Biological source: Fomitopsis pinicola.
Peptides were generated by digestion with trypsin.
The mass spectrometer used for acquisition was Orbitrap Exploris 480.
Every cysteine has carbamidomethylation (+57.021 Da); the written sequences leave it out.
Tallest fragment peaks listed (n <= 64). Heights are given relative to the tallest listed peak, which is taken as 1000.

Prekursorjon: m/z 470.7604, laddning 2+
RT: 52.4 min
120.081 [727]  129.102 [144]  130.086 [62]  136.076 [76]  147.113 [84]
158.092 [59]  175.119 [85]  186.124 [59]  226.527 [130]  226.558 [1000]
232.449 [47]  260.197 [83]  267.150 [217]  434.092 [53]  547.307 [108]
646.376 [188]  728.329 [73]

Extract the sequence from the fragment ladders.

Converting the precursor at m/z 470.7604 (2+) to neutral mass gives 939.506 Da.

Beginning at water plus a proton (19.018), read the y ions from the C-terminus:
y1 147.113: +128.095 = K
y2 260.197: +113.084 = L/I
y? 547.307: +287.110 = a gap consistent with T + W
y? 646.376: +99.069 = V
Step from the final y ion to the whole peptide (MH+): 294.14 = possibly F + F

These singly charged ions give only part of the sequence: [294.14 Da]V[287.110 Da]LK. L is written for L/I.

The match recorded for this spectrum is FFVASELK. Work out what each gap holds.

FF accounts for the 294.14 gap (calc. 294.137).
ASE accounts for the 287.110 gap (calc. 287.112).
Whole peptide: calculated 939.507 Da, measured 939.506.

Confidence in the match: 0.99
Matched peaks: immonium F (120.081) | y1-H2O (129.102) | y1-NH3 (130.086) | y1 (147.113) | y2 (260.197) | a2 (267.150) | y5 (547.307) | y6 (646.376)